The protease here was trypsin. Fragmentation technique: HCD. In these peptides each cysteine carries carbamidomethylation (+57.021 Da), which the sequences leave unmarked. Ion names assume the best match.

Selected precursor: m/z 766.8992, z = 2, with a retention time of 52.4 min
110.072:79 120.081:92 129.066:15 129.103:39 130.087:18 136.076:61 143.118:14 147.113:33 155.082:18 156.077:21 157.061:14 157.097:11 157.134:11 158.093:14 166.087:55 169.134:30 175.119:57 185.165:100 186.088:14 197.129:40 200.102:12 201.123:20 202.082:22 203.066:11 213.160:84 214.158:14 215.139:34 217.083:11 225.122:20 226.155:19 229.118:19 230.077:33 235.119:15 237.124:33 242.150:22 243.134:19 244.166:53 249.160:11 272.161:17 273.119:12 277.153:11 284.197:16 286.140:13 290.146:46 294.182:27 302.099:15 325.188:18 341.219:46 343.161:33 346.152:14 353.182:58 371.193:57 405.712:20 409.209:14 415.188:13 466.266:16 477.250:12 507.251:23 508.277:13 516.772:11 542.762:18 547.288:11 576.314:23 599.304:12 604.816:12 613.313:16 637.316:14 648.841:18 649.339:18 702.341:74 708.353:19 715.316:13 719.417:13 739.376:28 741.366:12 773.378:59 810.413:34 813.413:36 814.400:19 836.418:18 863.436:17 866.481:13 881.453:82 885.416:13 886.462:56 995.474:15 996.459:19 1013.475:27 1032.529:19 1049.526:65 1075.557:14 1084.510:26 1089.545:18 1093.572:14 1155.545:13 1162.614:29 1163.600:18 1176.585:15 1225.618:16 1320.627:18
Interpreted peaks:
y6	702.341
y9	1049.526
imm. Y	136.076
y7	773.378
b3-H2O	353.182
b3	371.193
y1	175.119
y8	886.462
y2	290.146
a2	215.139
y6-NH3²⁺	343.161
y10	1162.614
b2-H2O	225.122
b2	243.134
b4-H2O	466.266
y1-NH3	158.093
y2-NH3	273.119
Rank 1: EIQIYLAPTVDDR (strong)
PTMs: none
Molecular formula: C68H109N17O23
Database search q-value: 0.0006